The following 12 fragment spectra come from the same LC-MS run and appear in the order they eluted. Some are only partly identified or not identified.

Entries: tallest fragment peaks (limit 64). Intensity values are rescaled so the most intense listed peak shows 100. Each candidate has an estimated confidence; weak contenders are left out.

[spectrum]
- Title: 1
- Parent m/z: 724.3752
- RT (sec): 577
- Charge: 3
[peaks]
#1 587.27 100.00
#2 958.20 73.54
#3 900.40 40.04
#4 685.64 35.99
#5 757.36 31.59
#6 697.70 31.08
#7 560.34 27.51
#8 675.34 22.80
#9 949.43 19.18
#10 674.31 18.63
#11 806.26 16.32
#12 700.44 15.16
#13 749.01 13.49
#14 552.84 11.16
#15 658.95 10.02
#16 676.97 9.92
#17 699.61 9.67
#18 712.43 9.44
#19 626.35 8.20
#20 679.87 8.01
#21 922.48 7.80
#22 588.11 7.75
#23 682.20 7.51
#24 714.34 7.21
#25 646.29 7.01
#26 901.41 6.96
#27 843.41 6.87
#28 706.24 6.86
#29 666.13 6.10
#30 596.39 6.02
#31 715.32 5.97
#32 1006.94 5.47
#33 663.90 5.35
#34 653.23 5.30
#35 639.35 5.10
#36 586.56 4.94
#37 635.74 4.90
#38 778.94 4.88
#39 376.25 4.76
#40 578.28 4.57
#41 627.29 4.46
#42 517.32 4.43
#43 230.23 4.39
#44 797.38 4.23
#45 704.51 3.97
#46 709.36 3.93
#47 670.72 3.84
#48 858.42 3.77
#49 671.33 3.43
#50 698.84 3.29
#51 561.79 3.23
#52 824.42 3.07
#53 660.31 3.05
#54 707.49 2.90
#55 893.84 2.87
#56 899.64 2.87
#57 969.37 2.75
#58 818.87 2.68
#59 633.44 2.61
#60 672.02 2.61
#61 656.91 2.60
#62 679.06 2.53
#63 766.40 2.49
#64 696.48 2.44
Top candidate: [TMT6plex]-GTEET[Phospho]K[TMT6plex]SPENPSK[TMT6plex]
Match probability: 90%
PTMs: a TMT 6/10/11-plex tag on the N-terminus, phosphorylation on T5, a TMT 6/10/11-plex tag on K6 and a TMT 6/10/11-plex tag on K13
Explained intensity: 42%
Bond coverage: 6 of 12
Peak assignments:
376.25	y(1)
517.32	b(3)
560.34	y(3)
587.27	b(7)-H3PO4^2
635.74	b(8)-H3PO4^2
646.29	b(4)
674.31	y(4)
700.44	b(9)-H3PO4^2
714.34	y(9)-H3PO4^2
757.36	b(10)-H3PO4^2
778.94	y(10)-H3PO4^2
806.26	b(10)^2 or b(11)-H3PO4^2
843.41	y(11)-H3PO4^2
900.40	y(6)
901.41	y(6)+i

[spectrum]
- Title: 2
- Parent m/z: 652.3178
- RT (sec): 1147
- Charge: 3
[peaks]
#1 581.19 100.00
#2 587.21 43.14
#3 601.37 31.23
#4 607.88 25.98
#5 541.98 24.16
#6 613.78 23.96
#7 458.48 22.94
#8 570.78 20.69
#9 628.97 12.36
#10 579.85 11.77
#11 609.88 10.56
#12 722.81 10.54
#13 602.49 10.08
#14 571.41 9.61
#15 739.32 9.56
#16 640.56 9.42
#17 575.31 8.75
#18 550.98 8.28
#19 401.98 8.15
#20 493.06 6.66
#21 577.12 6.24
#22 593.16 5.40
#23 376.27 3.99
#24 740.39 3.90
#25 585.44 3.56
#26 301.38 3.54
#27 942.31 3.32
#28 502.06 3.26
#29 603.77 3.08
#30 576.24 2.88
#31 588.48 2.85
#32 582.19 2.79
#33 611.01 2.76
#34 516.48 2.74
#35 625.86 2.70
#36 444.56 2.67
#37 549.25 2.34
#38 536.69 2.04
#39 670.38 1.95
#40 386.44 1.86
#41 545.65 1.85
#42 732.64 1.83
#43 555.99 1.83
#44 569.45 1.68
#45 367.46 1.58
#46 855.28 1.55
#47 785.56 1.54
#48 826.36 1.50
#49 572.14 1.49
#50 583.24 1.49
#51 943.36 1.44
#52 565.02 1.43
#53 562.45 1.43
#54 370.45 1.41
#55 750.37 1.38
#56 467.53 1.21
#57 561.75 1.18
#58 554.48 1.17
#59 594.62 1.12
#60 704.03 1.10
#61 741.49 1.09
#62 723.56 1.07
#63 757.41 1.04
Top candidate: [TMT6plex]-RYPSS[Phospho]ISSS[Phospho]PQK[TMT6plex]
Match probability: 65%
Other contenders: [TMT6plex]-RYPS[Phospho]SISSS[Phospho]PQK[TMT6plex], probability 20%; [TMT6plex]-RYPSSIS[Phospho]SS[Phospho]PQK[TMT6plex], probability 5%
The peaks do not settle the modification site.
Taxon: Homo sapiens
Peak assignments for the leading candidate:
301.38	y(3)^2
376.27	y(1)
401.98	b(5)-H3PO4^2
458.48	b(6)-H3PO4^2
502.06	b(7)-H3PO4^2
541.98	b(7)-H2O^2
549.25	b(2)
550.98	b(7)^2
585.44	b(8)-H2O^2
601.37	y(3)
602.49	y(3)+i
628.97	b(9)-H3PO4^2
942.31	y(6)
943.36	y(6)+i

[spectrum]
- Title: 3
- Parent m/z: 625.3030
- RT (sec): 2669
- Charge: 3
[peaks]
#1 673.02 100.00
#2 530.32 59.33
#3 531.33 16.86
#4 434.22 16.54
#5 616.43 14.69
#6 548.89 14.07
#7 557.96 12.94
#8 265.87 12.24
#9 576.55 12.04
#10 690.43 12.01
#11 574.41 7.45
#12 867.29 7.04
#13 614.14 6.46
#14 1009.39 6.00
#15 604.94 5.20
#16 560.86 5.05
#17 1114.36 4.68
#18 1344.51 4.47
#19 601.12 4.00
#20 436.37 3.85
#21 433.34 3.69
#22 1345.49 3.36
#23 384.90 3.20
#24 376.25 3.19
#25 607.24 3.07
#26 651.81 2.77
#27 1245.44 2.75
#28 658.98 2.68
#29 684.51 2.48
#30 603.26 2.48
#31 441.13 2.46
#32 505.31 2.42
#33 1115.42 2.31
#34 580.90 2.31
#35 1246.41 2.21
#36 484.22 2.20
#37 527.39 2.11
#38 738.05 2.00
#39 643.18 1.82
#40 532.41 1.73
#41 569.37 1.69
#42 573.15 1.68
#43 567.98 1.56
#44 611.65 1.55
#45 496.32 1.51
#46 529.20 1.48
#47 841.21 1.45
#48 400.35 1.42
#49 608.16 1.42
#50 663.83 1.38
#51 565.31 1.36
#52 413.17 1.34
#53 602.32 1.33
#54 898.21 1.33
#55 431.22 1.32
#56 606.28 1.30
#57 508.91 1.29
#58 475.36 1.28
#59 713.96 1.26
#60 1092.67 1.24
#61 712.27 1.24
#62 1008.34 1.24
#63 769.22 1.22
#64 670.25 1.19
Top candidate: [TMT6plex]-DTS[Phospho]VEGSEMVPGK[TMT6plex]
Match probability: 60%
Other contenders: [TMT6plex]-DT[Phospho]SVEGSEMVPGK[TMT6plex], probability 35%
The peaks do not settle the modification site.
Taxon: Homo sapiens
Peak assignments for the leading candidate:
265.87	y(3)^2
376.25	y(1)
433.34	y(2)
436.37	y(6)-H2O^2
484.22	b(7)-H2O^2
530.32	y(3)
531.33	y(3)+i
548.89	b(8)-H2O^2
557.96	b(8)^2
574.41	b(9)-H3PO4^2
673.02	b(10)^2
1114.36	b(8)
1115.42	b(8)+i
1245.44	b(9)
1246.41	b(9)+i
1344.51	b(10)
1345.49	b(10)+i

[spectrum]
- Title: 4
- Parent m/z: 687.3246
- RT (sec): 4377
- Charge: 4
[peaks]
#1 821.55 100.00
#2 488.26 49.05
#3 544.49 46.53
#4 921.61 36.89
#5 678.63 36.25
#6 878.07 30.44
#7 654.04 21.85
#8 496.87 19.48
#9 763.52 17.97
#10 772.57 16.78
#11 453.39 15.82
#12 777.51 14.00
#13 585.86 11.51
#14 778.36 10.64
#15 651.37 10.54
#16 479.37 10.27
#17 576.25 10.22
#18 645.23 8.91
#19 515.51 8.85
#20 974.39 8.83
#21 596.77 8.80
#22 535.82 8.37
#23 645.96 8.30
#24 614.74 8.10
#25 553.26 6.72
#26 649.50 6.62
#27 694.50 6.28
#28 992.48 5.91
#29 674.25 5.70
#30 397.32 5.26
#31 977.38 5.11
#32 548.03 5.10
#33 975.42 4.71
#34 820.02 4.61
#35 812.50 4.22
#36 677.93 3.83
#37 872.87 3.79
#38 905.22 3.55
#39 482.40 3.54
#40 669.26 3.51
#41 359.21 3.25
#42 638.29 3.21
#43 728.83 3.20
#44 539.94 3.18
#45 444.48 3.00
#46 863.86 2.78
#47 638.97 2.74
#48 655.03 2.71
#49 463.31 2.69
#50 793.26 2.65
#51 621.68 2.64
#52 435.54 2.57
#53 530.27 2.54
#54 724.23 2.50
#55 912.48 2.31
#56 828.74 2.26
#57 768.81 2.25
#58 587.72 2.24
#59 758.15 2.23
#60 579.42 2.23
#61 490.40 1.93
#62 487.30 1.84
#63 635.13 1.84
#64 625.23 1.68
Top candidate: [TMT6plex]-AGMSSNQSISS[Phospho]PVLDAVPRT[Phospho]PSR
Match probability: 50%
Other contenders: [TMT6plex]-AGMSSNQSIS[Phospho]SPVLDAVPRT[Phospho]PSR, probability 35%; [TMT6plex]-AGMSSNQSISS[Phospho]PVLDAVPRTPS[Phospho]R, probability 10%; [TMT6plex]-AGMSSNQSIS[Phospho]SPVLDAVPRTPS[Phospho]R, probability 5%
The peaks do not settle the modification site.
Taxon: Homo sapiens
Peak assignments for the leading candidate:
359.21	y(3)
453.39	b(7)^2
496.87	b(8)^2
576.25	b(4)
585.86	y(15)^3
614.74	y(16)^3
645.23	b(5)-H2O or y(12)-H3PO4^2
645.96	y(11)^2
694.50	y(12)^2
772.57	y(14)-H3PO4^2
777.51	b(6)
793.26	y(6)
821.55	y(14)^2
878.07	y(15)^2
921.61	y(16)^2
974.39	b(8)-H2O
992.48	b(8)

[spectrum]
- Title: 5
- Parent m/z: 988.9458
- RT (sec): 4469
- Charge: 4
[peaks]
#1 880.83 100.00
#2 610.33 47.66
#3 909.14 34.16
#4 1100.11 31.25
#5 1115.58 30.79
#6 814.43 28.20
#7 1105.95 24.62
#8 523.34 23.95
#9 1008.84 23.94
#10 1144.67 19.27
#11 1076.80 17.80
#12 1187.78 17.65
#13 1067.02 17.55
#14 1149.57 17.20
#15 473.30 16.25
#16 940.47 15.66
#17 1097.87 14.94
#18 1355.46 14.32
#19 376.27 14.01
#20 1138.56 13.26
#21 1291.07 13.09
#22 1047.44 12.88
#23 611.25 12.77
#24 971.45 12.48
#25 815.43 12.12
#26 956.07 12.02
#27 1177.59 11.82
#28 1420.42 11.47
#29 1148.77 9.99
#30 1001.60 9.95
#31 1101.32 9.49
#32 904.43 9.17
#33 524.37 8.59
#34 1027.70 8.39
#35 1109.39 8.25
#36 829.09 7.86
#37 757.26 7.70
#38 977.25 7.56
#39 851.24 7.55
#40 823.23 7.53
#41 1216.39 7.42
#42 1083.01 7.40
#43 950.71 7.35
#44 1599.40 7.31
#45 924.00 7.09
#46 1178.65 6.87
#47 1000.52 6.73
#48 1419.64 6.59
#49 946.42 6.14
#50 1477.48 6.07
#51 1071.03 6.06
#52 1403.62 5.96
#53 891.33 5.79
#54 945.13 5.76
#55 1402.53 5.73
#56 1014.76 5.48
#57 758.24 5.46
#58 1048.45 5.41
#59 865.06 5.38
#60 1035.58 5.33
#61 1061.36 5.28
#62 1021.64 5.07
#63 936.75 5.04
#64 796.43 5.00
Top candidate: [TMT6plex]-QEEEQDLDGEK[TMT6plex]GPS[Phospho]SEGPEEEDGEGFSFK[TMT6plex]
Match probability: 60%
Other contenders: [TMT6plex]-QEEEQDLDGEK[TMT6plex]GPSS[Phospho]EGPEEEDGEGFSFK[TMT6plex], probability 35%
The peaks do not settle the modification site.
Taxon: Homo sapiens
Peak assignments for the leading candidate:
376.27	y(1)
523.34	y(2)
524.37	y(2)+i
610.33	y(3)
611.25	y(3)+i
796.43	y(5)-H2O
814.43	y(5)
815.43	y(5)+i
829.09	y(13)^2
880.83	b(11)^2 or y(21)-H3PO4^3
909.14	b(12)^2
971.45	b(6)-NH3 or y(16)-H3PO4^2
1000.52	y(7)
1027.70	y(24)^3
1035.58	b(15)-H3PO4^2
1097.87	y(18)^2
1100.11	b(16)-H3PO4^2
1115.58	y(8)
1291.07	b(19)^2
1355.46	b(20)^2
1402.53	b(10)
1403.62	b(10)+i
1419.64	b(21)^2

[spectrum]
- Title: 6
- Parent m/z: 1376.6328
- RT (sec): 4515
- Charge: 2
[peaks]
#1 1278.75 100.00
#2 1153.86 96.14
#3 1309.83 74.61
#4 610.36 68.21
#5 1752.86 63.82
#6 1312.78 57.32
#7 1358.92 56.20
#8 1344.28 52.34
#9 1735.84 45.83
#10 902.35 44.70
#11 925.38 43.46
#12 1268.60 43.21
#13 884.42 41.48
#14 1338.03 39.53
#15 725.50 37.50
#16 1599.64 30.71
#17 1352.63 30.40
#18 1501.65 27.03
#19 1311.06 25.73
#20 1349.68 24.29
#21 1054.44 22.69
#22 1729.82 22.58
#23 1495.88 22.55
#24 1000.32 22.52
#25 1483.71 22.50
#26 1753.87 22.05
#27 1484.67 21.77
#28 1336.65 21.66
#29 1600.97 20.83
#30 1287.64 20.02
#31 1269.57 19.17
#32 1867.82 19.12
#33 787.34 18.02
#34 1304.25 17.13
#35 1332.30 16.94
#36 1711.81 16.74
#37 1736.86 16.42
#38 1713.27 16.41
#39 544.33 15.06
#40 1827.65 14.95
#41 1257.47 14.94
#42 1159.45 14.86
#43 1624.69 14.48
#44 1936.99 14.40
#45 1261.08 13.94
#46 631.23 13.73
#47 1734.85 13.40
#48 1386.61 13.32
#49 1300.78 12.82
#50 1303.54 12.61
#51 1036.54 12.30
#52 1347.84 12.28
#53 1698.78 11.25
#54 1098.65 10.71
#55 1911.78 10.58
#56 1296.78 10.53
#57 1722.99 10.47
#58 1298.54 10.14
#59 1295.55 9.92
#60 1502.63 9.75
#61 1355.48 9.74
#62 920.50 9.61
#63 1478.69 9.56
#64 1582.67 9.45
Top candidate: [TMT6plex]-GQESS[Phospho]SDQEQVDVESIDFSK[TMT6plex]
Match probability: 55%
Other contenders: [TMT6plex]-GQESSS[Phospho]DQEQVDVESIDFSK[TMT6plex], probability 25%; [TMT6plex]-GQES[Phospho]SSDQEQVDVESIDFSK[TMT6plex], probability 15%
The peaks do not settle the modification site.
Taxon: Homo sapiens
Peak assignments for the leading candidate:
544.33	b(3)
610.36	y(3)
631.23	b(4)
725.50	y(4)
787.34	b(6)-H3PO4
902.35	b(7)-H3PO4
925.38	y(6)
1000.32	b(7)
1036.54	y(7)-H2O
1054.44	y(7)
1153.86	y(8)
1159.45	b(9)-H3PO4
1257.47	b(9)
1268.60	y(9)
1269.57	y(9)+i
1287.64	b(10)-H3PO4
1349.68	y(10)-H2O
1386.61	b(11)-H3PO4
1478.69	y(11)-NH3
1495.88	y(11)
1501.65	b(12)-H3PO4
1502.63	b(12)-H3PO4+i
1582.67	b(12)-NH3
1599.64	b(12)
1624.69	y(12)
1698.78	b(13)
1729.82	b(14)-H3PO4
1734.85	y(13)-H2O
1752.86	y(13)
1753.87	y(13)+i
1827.65	b(14)
1867.82	y(14)
1936.99	y(15)-H2O

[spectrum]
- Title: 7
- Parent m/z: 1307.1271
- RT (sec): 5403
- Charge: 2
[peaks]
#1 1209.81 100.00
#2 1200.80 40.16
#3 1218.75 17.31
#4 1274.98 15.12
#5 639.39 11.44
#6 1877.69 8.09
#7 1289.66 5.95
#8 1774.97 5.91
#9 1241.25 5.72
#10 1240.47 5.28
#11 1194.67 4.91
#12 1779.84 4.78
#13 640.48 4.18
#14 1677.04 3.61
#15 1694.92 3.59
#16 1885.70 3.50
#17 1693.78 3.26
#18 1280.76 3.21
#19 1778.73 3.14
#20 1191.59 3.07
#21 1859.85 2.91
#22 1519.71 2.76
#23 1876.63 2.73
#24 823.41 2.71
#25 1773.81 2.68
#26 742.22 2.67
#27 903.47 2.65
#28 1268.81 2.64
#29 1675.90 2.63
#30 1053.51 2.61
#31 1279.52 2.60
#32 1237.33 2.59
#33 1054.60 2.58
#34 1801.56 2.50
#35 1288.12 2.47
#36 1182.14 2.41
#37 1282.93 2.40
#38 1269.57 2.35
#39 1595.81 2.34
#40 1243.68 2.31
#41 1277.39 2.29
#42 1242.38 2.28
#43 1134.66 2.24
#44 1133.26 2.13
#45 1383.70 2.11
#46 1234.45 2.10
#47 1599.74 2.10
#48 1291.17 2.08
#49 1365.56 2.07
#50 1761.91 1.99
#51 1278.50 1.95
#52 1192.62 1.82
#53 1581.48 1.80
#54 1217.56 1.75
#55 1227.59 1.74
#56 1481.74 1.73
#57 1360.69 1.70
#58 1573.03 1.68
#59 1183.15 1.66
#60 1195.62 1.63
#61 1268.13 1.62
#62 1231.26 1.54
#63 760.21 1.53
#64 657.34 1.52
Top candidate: [TMT6plex]-GRLTPS[Phospho]PDIIVLSDNEASS[Phospho]PR
Match probability: 60%
Other contenders: [TMT6plex]-GRLTPS[Phospho]PDIIVLSDNEAS[Phospho]SPR, probability 15%; [TMT6plex]-GRLT[Phospho]PSPDIIVLSDNEASS[Phospho]PR, probability 10%; none of these, probability 15%
The peaks do not settle the modification site.
Taxon: Homo sapiens
Peak assignments for the leading candidate:
639.39	b(4)-H2O
742.22	y(7)-H3PO4
823.41	b(6)-H3PO4
903.47	b(6)-H2O
1218.75	a(9)
1360.69	b(11)-H3PO4
1595.81	y(14)
1761.91	y(16)-H3PO4
1773.81	b(14)
1859.85	y(16)

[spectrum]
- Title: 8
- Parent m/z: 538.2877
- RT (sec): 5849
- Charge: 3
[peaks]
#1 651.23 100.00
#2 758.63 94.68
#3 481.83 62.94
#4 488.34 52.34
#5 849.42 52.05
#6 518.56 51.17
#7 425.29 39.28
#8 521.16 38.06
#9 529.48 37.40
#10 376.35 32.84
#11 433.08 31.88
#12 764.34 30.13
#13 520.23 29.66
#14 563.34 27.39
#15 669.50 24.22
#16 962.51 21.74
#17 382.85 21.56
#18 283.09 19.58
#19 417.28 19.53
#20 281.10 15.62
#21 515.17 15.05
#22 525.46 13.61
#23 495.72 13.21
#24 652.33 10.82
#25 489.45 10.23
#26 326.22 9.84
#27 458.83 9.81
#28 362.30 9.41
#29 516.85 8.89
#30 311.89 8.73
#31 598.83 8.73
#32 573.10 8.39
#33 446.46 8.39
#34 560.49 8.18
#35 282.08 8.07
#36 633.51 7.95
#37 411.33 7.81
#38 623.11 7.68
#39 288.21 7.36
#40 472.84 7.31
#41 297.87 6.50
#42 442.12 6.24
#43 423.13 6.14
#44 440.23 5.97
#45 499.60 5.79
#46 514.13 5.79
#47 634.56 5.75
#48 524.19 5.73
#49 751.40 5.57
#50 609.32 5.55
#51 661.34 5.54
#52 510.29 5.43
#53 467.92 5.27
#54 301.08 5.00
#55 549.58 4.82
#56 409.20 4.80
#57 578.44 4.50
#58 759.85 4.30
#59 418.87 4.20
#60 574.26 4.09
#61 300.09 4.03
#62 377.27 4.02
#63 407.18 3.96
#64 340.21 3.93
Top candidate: [TMT6plex]-VLT[Phospho]PELYAELR
Match probability: 99%
PTMs: a TMT 6/10/11-plex tag on the N-terminus and phosphorylation on T3
Explained intensity: 51%
Bond coverage: 6 of 10
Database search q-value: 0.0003
Taxon: Homo sapiens
Peak assignments:
288.21	y(2)
326.22	y(5)^2
376.35	b(5)-H3PO4^2
382.85	y(6)^2
417.28	y(3)
425.29	b(5)^2
433.08	b(6)-H3PO4^2
481.83	b(6)^2
488.34	y(4)
489.45	y(4)+i
495.72	y(8)^2
525.46	b(3)-H3PO4
563.34	b(7)^2
598.83	b(8)^2
651.23	y(5)
652.33	y(5)+i
751.40	b(5)-H3PO4
764.34	y(6)
849.42	b(5)
962.51	b(6)

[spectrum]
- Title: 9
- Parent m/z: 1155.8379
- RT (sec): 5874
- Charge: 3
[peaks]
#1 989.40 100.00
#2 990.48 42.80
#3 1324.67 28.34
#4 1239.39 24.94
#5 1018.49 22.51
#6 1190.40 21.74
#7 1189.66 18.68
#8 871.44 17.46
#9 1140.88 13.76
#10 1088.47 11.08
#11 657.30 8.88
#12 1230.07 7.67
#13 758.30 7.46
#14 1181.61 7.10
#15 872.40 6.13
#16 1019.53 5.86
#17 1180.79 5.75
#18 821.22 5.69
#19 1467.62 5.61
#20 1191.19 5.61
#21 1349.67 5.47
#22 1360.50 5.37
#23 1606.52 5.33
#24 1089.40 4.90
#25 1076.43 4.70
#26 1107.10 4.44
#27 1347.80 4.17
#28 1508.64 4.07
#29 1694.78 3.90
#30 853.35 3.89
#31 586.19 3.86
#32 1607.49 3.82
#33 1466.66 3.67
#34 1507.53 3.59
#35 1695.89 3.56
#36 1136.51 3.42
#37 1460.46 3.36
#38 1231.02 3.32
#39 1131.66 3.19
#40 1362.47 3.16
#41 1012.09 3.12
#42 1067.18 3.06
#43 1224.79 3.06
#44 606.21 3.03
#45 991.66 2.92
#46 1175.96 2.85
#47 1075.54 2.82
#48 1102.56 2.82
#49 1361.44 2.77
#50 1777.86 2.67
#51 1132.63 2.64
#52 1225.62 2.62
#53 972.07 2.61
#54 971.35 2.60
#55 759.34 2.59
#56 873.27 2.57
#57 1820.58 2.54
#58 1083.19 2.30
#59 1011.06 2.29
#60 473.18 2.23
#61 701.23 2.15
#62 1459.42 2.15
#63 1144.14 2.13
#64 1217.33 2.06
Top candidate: [TMT6plex]-ENLATLFGDM[Oxidation]EDLT[Phospho]DEEEVPASQSTENR
Match probability: 99%
PTMs: a TMT 6/10/11-plex tag on the N-terminus, oxidation on M10 and phosphorylation on T14
Explained intensity: 68%
Bond coverage: 13 of 27
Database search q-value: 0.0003
Taxon: Homo sapiens
Peak assignments:
473.18	b(2)
586.19	b(3)
606.21	y(5)
657.30	b(4)
758.30	b(5)
759.34	b(5)+i
821.22	y(7)
853.35	b(6)-H2O
871.44	b(6)
872.40	b(6)+i
971.35	y(9)-H2O
989.40	y(9)
990.48	y(9)+i
1018.49	b(7)
1019.53	b(7)+i
1075.54	b(8)
1088.47	y(10)
1140.88	b(18)-H3PO4^2
1189.66	b(18)^2
1190.40	b(19)-H3PO4^2 or b(9)
1230.07	b(19)-H2O^2
1239.39	b(19)^2
1466.66	b(11)
1694.78	b(13)
1695.89	b(13)+i
1777.86	b(14)-H3PO4

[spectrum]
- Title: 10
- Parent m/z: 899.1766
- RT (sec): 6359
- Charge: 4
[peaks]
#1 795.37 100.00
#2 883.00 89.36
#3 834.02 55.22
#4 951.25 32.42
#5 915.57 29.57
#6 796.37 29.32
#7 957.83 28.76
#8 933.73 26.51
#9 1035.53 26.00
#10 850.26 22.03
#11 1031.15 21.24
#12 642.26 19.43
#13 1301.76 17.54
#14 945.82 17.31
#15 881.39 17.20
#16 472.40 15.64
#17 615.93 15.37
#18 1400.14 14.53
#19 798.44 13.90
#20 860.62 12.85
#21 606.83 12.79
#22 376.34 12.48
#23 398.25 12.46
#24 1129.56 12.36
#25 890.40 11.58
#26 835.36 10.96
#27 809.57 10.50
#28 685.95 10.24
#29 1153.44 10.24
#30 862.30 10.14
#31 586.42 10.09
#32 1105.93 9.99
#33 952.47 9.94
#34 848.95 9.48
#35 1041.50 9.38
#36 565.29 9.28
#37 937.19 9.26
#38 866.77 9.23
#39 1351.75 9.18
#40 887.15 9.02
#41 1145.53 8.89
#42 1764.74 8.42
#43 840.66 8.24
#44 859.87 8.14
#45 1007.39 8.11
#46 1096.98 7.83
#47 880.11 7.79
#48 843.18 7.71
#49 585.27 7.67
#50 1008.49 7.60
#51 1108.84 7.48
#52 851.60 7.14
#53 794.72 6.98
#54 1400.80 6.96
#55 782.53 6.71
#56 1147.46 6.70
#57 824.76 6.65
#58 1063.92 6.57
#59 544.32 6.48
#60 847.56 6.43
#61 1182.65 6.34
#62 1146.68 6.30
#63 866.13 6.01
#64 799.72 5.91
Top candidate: [TMT6plex]-AEGIEGETLTAS[Phospho]PQAPGS[Phospho]PEDSEGVPLISLPR
Match probability: 60%
Other contenders: [TMT6plex]-AEGIEGETLTAS[Phospho]PQAPGSPEDS[Phospho]EGVPLISLPR, probability 25%; none of these, probability 15%
The peaks do not settle the modification site.
Taxon: Homo sapiens
Peak assignments for the leading candidate:
398.25	y(7)^2
472.40	y(4)
585.27	y(5)
795.37	y(7)
796.37	y(7)+i
834.02	b(15)-H3PO4^2
847.56	b(14)^2
866.77	y(16)^2 or y(17)-H3PO4^2
915.57	b(7) or y(17)^2
951.25	y(18)^2
1063.92	y(20)^2
1129.56	b(9)
1182.65	y(22)^2
1301.76	b(11) or b(24)-H3PO4^2
1764.74	b(15)

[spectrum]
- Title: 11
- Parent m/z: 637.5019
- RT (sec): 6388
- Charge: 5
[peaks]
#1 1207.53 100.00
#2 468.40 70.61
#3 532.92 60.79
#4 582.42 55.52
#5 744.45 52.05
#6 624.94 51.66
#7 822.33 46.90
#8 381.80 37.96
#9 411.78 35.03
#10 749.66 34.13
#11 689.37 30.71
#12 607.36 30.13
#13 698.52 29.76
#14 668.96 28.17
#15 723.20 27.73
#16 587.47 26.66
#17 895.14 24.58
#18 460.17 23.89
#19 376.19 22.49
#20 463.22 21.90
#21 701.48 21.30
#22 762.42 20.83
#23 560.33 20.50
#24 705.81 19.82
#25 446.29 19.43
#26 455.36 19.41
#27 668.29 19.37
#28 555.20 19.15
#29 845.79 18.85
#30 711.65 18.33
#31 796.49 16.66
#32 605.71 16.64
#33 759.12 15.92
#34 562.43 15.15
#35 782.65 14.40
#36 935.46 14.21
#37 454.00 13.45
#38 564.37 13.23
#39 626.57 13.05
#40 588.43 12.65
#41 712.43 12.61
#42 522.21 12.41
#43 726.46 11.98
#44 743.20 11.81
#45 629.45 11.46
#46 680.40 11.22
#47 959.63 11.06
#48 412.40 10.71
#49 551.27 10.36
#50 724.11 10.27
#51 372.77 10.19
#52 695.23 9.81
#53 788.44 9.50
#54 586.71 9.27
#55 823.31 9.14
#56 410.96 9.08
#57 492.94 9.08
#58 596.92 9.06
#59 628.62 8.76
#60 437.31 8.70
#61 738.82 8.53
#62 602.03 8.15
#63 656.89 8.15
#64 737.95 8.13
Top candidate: [TMT6plex]-NYSEVIEVDES[Phospho]DVEEDIFPTTSK[TMT6plex]
Match probability: 90%
PTMs: a TMT 6/10/11-plex tag on the N-terminus, phosphorylation on S11 and a TMT 6/10/11-plex tag on K23
Explained intensity: 40%
Bond coverage: 12 of 22
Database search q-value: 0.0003
Taxon: Homo sapiens
Peak assignments:
376.19	y(1)
381.80	y(5)^2
411.78	b(5)^2
455.36	y(6)^2
463.22	y(2)
468.40	b(6)^2
532.92	b(7)^2
564.37	y(3)
582.42	b(8)^2
698.52	y(10)^2
723.20	b(4)
724.11	b(4)+i
738.82	b(11)-H3PO4^2 or y(11)-H2O^2
762.42	y(5)
796.49	b(12)-H3PO4^2 or y(12)-H2O^2
822.33	b(5)
823.31	b(5)+i
845.79	b(13)-H3PO4^2 or b(12)^2
935.46	b(6)
959.63	b(14)^2

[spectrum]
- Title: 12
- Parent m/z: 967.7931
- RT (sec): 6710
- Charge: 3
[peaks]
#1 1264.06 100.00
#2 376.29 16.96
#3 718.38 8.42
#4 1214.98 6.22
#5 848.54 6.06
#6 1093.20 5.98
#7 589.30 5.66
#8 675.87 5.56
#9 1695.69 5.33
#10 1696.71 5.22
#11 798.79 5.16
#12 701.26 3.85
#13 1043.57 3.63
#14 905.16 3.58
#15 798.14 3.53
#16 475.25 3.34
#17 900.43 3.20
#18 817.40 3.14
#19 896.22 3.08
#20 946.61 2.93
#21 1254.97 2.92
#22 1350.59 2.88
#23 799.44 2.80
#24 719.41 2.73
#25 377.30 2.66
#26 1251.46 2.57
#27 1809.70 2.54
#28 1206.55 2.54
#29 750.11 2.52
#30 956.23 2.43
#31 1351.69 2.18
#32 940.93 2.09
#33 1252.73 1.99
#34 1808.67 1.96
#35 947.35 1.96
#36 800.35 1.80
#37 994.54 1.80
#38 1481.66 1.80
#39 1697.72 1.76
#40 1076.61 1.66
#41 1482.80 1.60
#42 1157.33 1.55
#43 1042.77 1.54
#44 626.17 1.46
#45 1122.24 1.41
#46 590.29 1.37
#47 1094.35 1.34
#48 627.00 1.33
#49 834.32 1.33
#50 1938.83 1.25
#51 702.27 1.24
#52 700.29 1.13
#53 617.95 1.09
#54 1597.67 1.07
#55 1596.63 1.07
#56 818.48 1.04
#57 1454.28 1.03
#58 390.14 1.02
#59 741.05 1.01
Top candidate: [TMT6plex]-QQDS[Phospho]QPEEVMDVLEM[Oxidation]VENVK[TMT6plex]
Match probability: 99%
PTMs: a TMT 6/10/11-plex tag on the N-terminus, phosphorylation on S4, oxidation on M15 and a TMT 6/10/11-plex tag on K20
Explained intensity: 42%
Bond coverage: 11 of 19
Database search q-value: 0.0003
Taxon: Homo sapiens
Peak assignments:
376.29	y(1)
377.30	y(1)+i
475.25	y(2)
589.30	y(3)
590.29	y(3)+i
675.87	b(9)^2
701.26	y(4)-NH3
702.27	y(4)-NH3+i
718.38	y(4)
719.41	y(4)+i
798.14	b(5)-H3PO4
798.79	b(11)^2
817.40	y(5)
818.48	y(5)+i
848.54	b(12)^2
896.22	b(5)
905.16	b(13)^2
1043.57	b(16)-H3PO4^2
1206.55	y(8)
1214.98	b(19)-H3PO4^2
1251.46	b(8)
1350.59	b(9)
1351.69	b(9)+i
1596.63	b(11)
1597.67	b(12)-H3PO4
1695.69	b(12)
1696.71	b(12)+i
1808.67	b(13)
1809.70	b(13)+i

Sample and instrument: Source species: Homo sapiens. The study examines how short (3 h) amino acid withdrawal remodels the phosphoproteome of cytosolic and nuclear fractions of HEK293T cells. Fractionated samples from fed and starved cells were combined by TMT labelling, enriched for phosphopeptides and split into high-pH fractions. The sample: strain: HEK293T; material: cells; extract: phosphopeptide enrichment (Fe-NTA); fraction: 4. Peptides were produced with trypsin as the protease. For these measurements the instrument was Orbitrap Fusion Lumos and fragmentation was done by CID. Fragment masses are of low resolution, good to about 0.5 m/z.